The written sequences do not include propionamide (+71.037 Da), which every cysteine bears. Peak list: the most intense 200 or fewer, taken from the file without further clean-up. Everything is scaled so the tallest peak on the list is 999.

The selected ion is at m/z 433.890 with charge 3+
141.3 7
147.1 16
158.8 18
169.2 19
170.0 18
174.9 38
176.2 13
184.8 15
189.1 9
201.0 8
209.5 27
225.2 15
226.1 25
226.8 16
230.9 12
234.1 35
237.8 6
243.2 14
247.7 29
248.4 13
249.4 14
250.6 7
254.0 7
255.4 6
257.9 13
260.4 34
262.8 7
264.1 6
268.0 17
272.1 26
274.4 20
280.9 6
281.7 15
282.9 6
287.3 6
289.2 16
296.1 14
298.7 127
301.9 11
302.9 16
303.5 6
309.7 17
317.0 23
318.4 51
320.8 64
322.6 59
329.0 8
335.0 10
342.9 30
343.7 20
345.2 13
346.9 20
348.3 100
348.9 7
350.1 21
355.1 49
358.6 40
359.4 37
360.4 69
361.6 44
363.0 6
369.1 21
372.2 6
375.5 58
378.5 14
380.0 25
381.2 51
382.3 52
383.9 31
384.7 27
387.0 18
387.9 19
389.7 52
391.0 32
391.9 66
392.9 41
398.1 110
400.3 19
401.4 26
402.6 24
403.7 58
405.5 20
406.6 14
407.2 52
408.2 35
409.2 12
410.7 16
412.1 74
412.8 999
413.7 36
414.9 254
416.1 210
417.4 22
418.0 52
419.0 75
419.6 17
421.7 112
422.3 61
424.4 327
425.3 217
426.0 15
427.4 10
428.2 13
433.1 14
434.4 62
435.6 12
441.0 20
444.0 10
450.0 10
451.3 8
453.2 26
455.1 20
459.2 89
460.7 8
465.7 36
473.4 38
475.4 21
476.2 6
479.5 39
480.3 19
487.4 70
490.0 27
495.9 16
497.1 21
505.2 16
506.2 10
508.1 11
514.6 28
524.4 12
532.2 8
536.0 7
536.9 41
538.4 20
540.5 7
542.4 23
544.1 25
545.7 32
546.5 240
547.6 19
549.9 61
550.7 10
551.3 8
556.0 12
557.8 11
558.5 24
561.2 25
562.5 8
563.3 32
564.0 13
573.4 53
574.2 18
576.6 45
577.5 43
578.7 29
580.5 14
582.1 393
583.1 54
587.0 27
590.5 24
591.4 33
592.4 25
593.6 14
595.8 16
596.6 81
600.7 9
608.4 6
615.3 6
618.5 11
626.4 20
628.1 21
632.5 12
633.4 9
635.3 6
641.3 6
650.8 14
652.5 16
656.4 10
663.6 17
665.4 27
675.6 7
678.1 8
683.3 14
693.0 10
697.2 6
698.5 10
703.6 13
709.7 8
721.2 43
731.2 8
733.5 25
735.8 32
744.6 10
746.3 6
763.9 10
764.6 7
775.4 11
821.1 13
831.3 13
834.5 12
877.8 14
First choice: HAGRGGVGAVM(+15.99)GSK, 0.95
Modified residues: oxidation on M11; Elemental formula: C52H90N20O17S; Cleavages seen: 5 of 13; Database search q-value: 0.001; Protein match: Aldehyde ferredoxin oxidoreductase C-terminal domain-containing protein (Defa_04250, A0ABQ0E5E6); Organism: Desulfovibrio falkowii; Measured neutral mass: 1298.648 Da; Order not shown by the fragments: G3-R4, G5-V7, G8-G12, S13-K14
Fragment ions:
234.1: y2
665.4: y7
546.5: y12(2+)
582.1: y13(2+)
422.3: b4

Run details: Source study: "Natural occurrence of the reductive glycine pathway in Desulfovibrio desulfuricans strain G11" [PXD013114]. Organism of origin: Desulfovibrio falkowii. Experimental condition: strain: G11 (DSM 7057); material: cells; medium: heterotrophic (acetate/H2/CO2/sulphate); time: late exponential phase. The protease used was trypsin. The fragmentation method was CID, and the measurements were made on LTQ Orbitrap. Fragment tolerance: 0.5 m/z.